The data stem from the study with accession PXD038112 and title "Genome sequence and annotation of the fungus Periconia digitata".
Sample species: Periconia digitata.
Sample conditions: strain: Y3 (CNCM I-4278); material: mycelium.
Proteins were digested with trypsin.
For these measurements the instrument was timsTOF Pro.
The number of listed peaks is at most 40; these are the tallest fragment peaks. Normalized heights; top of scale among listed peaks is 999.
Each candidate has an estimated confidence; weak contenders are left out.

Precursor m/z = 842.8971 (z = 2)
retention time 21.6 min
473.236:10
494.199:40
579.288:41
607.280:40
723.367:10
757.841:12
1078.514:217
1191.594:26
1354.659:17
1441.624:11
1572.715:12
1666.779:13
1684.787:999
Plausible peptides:
1. LGC[+57.0215]YLPEEHIDNPK (99%)
Modified residues: carbamidomethylation on C3; Elemental formula: C74H113N19O24S; Error: -7.7 ppm; Bond coverage: 7 of 13; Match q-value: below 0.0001; Source protein: Het-C-domain-containing protein (PDIGIT_LOCUS12639, A0A9W4UNZ0); Species: Periconia digitata; Measured neutral mass: 1683.780 Da; Stretches of unproven order: L1-G2, P6-E8, H9-I10, D11-N12, P13-K14
Peak assignments:
  473.236 y4
  494.199 b4
  579.288 a5
  607.280 b5
  723.367 y6
  757.841 y12++
  1078.514 y9
  1191.594 y10
  1354.659 y11
  1441.624 b12
  1684.787 p